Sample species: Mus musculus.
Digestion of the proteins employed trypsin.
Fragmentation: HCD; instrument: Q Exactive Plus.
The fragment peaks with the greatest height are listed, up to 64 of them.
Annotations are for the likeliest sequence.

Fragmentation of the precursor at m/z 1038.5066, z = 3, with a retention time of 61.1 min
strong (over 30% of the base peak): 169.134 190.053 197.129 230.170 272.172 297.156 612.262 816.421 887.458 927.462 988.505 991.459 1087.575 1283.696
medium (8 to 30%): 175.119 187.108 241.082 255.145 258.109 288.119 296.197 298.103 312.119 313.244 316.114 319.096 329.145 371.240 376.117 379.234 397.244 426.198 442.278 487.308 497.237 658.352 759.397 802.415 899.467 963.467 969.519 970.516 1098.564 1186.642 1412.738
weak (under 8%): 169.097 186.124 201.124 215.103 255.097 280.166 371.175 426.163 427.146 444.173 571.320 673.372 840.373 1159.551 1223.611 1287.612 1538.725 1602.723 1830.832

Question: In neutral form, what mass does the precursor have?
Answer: M = (m/z − 1.00728) × 3 = 3112.498 Da.

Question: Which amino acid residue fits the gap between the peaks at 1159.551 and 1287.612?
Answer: Delta = 128.061; match: glutamine (Q) (residue mass 128.059).

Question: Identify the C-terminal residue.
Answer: Arginine, written R.

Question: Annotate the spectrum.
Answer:
y2 272.172
y13 1283.696
b6 991.459
b1 190.053
int. PV 197.129
int. PV-28 169.134
intact tag 230.170
y10 988.505
y8 816.421
int. PAQEAD 612.262
b6-64 927.462
int. PAQ 297.156
y9 887.458
y11 1087.575
y1 175.119
y4 442.278
int. PAQE 426.198
int. PVV 296.197
y2-17 255.145
int. EGE 316.114
y14 1412.738
y3 371.240
int. EGE-18 298.103
int. DV-28 187.108
y6 658.352
int. QE 258.109
b2 319.096
b3 376.117
y7 759.397
b3-64 312.119
int. EK(+229.16) 487.308
a6 963.467
int. PVVT 397.244
int. PAQEA 497.237
y12 1186.642
int. SEA 288.119
int. AQE 329.145
b9 1287.612
int. PA 169.097
b2-64 255.097
int. QEAD 444.173
b12-64 1538.725
b8 1159.551
int. DV 215.103
b12 1602.723
y5 571.320
b14 1830.832
int. GEEK(+229.16) 673.372
y3^2 186.124
b9-64 1223.611
int. VT 201.124

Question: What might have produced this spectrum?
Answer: (+42.01)-M(+15.99)EGEEK(+229.16)PAQEADVEPVVTAGTSEAVPR - 0.99

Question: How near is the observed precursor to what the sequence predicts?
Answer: The calculated m/z comes out at 1038.5097, for an error of -3.0 ppm.

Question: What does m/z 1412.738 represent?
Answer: The m/z 1412.738 peak is y14, meaning the last 14 residues (EPVVTAGTSEAVPR), charge 1+.

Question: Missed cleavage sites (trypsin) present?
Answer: Missed cleavages: none.